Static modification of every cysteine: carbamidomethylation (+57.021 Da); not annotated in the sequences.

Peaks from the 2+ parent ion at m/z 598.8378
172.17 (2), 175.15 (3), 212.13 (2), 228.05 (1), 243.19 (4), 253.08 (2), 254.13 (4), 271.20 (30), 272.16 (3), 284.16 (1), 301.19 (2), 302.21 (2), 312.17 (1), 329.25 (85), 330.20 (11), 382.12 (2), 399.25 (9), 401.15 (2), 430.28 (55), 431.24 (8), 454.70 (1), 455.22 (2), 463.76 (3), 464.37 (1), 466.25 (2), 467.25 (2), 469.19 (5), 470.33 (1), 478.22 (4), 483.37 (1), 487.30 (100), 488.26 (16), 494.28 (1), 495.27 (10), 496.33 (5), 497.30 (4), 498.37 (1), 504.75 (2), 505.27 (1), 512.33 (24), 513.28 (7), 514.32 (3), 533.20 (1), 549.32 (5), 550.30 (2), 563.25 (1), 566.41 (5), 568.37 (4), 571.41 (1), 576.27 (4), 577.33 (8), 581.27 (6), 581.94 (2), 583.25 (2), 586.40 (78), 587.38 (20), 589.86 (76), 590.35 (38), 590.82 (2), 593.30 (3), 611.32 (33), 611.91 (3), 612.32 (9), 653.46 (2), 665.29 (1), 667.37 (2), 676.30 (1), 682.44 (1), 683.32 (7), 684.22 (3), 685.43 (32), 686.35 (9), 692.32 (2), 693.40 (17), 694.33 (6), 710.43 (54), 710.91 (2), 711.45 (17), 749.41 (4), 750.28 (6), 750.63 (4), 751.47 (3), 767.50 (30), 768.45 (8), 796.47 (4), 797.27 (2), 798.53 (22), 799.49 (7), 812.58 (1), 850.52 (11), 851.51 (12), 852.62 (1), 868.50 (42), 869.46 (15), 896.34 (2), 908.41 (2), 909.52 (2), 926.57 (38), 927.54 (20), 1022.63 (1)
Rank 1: NGVQLVVGTPGR
Estimated probability: 0.99
Also possible: none close
Molecular formula: C51H89N17O16
Monoisotopic mass: 1195.6673 Da
Matched intensity: 80%
Source protein: RNA helicase (AB1Y20_002675, A0AB34JBV0)
Species: Prymnesium parvum
Measured neutral mass: 1195.661 Da
Peak assignments:
mz,ion
172.17,b2
175.15,y1
243.19,a3
254.13,b3-NH3
271.20,b3
329.25,y3
399.25,b4
430.28,y4
431.24,y4 M+1
487.30,y5
488.26,y5 M+1
495.27,b5-NH3
512.33,b5
513.28,b5 M+1
568.37,y6-H2O
586.40,y6
587.38,y6 M+1
589.86,prec-H2O^2
593.30,b6-H2O
611.32,b6
685.43,y7
686.35,y7 M+1
693.40,b7-NH3
694.33,b7-NH3 M+1
710.43,b7
749.41,b8-H2O
767.50,b8
768.45,b8 M+1
798.53,y8
799.49,y8 M+1
850.52,b9-H2O
851.51,b9-NH3
852.62,b9-NH3 M+1
868.50,b9
869.46,b9 M+1
926.57,y9
927.54,y9 M+1

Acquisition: The analysed material came from Prymnesium parvum. Sample conditions: strain: 12B1; material: lyophilized cell pellet; extract: tryptic peptides (urea/SDS lysate). Peptides were produced with trypsin as the protease. MS2 spectra: CID, acquired on Orbitrap Fusion. MS2 resolution: low (0.5 m/z tolerance).